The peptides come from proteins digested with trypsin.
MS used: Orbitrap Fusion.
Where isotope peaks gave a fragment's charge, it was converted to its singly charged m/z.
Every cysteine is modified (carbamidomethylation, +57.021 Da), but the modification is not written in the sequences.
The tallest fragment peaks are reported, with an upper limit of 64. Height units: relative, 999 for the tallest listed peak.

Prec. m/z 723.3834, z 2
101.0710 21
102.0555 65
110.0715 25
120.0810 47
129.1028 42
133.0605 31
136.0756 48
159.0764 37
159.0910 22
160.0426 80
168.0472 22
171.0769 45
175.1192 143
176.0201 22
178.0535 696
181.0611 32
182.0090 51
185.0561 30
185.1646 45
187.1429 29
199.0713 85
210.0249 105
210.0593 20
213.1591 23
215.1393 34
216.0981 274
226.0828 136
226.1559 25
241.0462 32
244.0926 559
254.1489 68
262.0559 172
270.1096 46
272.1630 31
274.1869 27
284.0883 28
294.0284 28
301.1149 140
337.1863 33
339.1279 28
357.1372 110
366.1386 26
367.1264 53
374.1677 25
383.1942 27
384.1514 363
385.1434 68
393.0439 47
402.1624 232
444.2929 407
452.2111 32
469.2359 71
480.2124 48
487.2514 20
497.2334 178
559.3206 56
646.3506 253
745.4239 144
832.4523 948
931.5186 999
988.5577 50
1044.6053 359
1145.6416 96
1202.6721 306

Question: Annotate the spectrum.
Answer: 102.0555: immonium E, 159.0764: GT internal, 175.1192: y1, 185.1646: IV-CO internal, 187.1429: TI-CO internal, 213.1591: IV internal, 215.1393: TI internal, 216.0981: a2, 226.0828: b2-H2O, 244.0926: b2, 254.1489: GTI-H2O internal, 272.1630: GTI internal, 274.1869: y2, 284.0883: b3-NH3, 301.1149: b3, 374.1677: a4, 384.1514: b4-H2O, 402.1624: b4, 444.2929: y4, 497.2334: b5-H2O, 559.3206: y5, 646.3506: y6, 745.4239: y7, 832.4523: y8, 931.5186: y9, 1044.6053: y10, 1145.6416: y11, 1202.6721: y12

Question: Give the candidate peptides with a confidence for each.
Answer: NEGTIVSVSDGIVR - firm

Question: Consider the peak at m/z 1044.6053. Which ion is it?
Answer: The signal at m/z 1044.6053 corresponds to y10, namely the last 10 residues (IVSVSDGIVR), charge 1+.

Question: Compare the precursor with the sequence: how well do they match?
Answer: Theoretical m/z 723.3834; mass error +0.1 ppm.

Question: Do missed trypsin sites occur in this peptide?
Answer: No site was missed.

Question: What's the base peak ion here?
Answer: The peak at m/z 931.5186 is assigned to y9, which represents the last 9 residues (VSVSDGIVR), charge 1+.